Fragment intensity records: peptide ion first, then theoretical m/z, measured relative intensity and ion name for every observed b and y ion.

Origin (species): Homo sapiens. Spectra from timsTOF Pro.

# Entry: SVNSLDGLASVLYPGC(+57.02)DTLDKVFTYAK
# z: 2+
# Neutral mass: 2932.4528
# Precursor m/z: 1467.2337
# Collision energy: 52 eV
#Product m/z,abundance,ion
482.261,444,y4
616.294,407,b6
629.329,852,y5
673.315,370,b7
786.399,778,b8
856.493,444,y7
857.436,889,b9
944.468,1000,b10
971.520,370,y8
1156.621,407,b12
1319.684,926,b13

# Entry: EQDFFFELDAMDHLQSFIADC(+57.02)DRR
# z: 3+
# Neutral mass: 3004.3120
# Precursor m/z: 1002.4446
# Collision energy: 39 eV
#Product m/z,abundance,ion
258.108,608,b2
373.135,833,b3
520.204,441,b4
570.267,1000,y9++
667.272,304,b5
690.838,412,y11++
721.305,539,y5
943.383,216,b7
975.433,216,y16++
1031.975,255,y17++
1096.497,216,y18++
1170.031,657,y19++
1243.565,245,y20++
1317.099,314,y21++
1374.613,529,y22++

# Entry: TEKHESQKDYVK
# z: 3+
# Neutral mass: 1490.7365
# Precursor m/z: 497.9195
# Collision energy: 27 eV
#Product m/z,abundance,ion
231.098,634,b2
246.181,831,y2
359.193,493,b3
409.245,493,y3
484.743,141,b8++
498.753,352,y8++
524.271,958,y4
542.257,845,b9++
567.283,549,y9++
623.789,1000,b10++
625.294,437,b5
631.330,605,y10++
652.366,507,y5
673.323,901,b11++
695.852,535,y11++
712.326,831,b6
780.425,479,y6
867.457,141,y7
996.500,535,y8
1133.559,986,y9
1246.570,169,b10

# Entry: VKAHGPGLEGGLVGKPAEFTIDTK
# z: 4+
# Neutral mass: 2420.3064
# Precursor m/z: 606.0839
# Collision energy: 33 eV
#Product m/z,abundance,ion
228.171,655,b2
248.160,309,y2
299.208,691,b3
363.187,818,y3
380.727,682,b8++
436.267,436,b4
445.248,527,b9++
473.759,191,b10++
476.271,227,y4
493.288,573,b5
502.270,336,b11++
511.264,373,y9++
558.812,336,b12++
575.311,218,y10++
577.319,464,y5
590.341,336,b6
603.822,1000,y11++
608.346,300,b13++
647.362,709,b7
653.356,700,y12++
709.898,382,y13++
724.388,618,y6
738.409,91,y14++
760.446,436,b8
766.920,536,y15++
831.441,382,y16++
849.470,446,b18++
853.430,182,y7
889.489,109,b9
916.494,245,y18++
924.467,200,y8
946.510,482,b10
965.020,227,y19++
973.528,309,b20++
993.531,227,y20++
1003.532,436,b11
1021.520,827,y9
1097.579,727,y22++
1149.615,109,y10
1206.636,118,y11
1215.684,100,b13
1305.705,91,y12

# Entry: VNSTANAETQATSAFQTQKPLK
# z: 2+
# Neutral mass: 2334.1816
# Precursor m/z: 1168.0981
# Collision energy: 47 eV
#Product m/z,abundance,ion
357.250,1000,y3
473.235,423,b5
485.345,342,y4
587.278,279,b6
613.403,234,y5
658.315,288,b7
714.451,441,y6
787.358,216,b8
842.509,414,y7
888.406,189,b9
989.578,198,y8
1060.615,432,y9
1147.647,90,y10
1319.732,234,y12
1447.790,351,y13
1548.838,207,y14
1677.881,90,y15

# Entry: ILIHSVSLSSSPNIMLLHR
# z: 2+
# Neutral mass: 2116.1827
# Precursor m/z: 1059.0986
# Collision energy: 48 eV
#Product m/z,abundance,ion
477.318,1000,b4
538.346,196,y4
663.419,696,b6
669.386,179,y5
993.566,643,y8
1080.598,428,y9
1254.662,232,y11